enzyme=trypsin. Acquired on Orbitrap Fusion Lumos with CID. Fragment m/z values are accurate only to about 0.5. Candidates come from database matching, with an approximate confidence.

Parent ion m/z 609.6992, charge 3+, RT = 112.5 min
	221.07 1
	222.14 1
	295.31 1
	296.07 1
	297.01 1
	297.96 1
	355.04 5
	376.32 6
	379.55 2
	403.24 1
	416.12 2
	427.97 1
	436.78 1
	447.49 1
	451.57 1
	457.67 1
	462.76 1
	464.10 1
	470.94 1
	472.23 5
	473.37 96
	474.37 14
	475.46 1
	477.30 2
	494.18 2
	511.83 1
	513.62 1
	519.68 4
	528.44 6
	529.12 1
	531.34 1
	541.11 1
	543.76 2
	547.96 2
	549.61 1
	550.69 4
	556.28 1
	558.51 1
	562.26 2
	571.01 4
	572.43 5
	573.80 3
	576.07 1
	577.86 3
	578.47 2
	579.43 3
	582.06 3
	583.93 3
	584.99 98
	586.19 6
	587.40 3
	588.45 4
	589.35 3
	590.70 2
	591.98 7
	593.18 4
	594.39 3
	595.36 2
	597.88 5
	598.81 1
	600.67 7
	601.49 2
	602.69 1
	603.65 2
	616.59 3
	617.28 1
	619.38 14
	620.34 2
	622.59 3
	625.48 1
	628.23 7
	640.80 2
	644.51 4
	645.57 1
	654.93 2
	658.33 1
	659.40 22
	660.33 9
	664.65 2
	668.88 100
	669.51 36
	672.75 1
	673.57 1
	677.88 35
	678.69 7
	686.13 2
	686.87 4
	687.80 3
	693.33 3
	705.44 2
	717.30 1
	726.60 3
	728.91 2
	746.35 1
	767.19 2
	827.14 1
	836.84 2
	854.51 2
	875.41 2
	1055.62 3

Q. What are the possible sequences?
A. [+229.1629]-SVPMPLSNISVPK[+229.1629]
Confidence in the match: 99%

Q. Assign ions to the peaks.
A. y1 = 376.32, y2 = 473.37, y2 isotope = 474.37, b8++ = 528.44, y3 = 572.43, b9++ = 584.99, b10-H2O++ = 619.38, b4 = 644.51, b4 isotope = 645.57, y4 = 659.40, y4 isotope = 660.33, b11-H2O++ = 668.88, b11++ = 677.88, b12++ = 726.60, b6 = 854.51, b8 = 1055.62

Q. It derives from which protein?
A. Glucocorticoid-induced transcript 1 protein (GLCCI1, Q86VQ1), residues 277 to 289.

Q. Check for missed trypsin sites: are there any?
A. No, none.

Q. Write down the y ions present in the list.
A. y1, y2, y3 and y4.

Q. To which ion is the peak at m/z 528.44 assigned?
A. m/z 528.44 corresponds to b8++, i.e. the first 8 residues (SVPMPLSN), charge 2+.